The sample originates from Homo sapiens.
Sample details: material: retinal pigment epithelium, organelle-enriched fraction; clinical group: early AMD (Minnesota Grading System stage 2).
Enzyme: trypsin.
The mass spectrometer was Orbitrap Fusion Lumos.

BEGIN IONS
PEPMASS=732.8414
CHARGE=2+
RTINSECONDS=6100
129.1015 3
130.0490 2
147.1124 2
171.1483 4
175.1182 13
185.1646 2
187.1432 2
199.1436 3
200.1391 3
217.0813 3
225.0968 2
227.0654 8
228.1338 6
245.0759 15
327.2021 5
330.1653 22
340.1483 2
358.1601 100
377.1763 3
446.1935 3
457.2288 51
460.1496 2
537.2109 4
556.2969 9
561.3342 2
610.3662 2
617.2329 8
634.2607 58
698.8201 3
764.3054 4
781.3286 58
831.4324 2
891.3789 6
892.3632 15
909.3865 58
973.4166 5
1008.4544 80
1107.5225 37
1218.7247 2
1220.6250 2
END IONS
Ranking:
1) (fo)-SEIVVQFPC(cam)SDR (0.70)
2) S(fo)EIVVQFPC(cam)SDR (0.20)
The doubt is over which residue is modified.
Organism: Homo sapiens | Measured neutral mass: 1463.668 Da
Annotated peaks, taking the likeliest candidate:
mz,ion
171.1483,int(VV-CO)
175.1182,y1
199.1436,int(VV)
200.1391,int(VQ-CO)
217.0813,a2
227.0654,b2-H2O
228.1338,int(VQ)
245.0759,b2
327.2021,int(VVQ)
330.1653,a3
340.1483,b3-H2O
358.1601,b3
377.1763,y3
446.1935,y7-H2O++
457.2288,b4
460.1496,int(PC(cam)SD)
537.2109,y4
556.2969,b5
617.2329,y5-NH3
634.2607,y5
764.3054,y6-NH3
781.3286,y6
891.3789,y7-H2O
892.3632,y7-NH3
909.3865,y7
1008.4544,y8
1107.5225,y9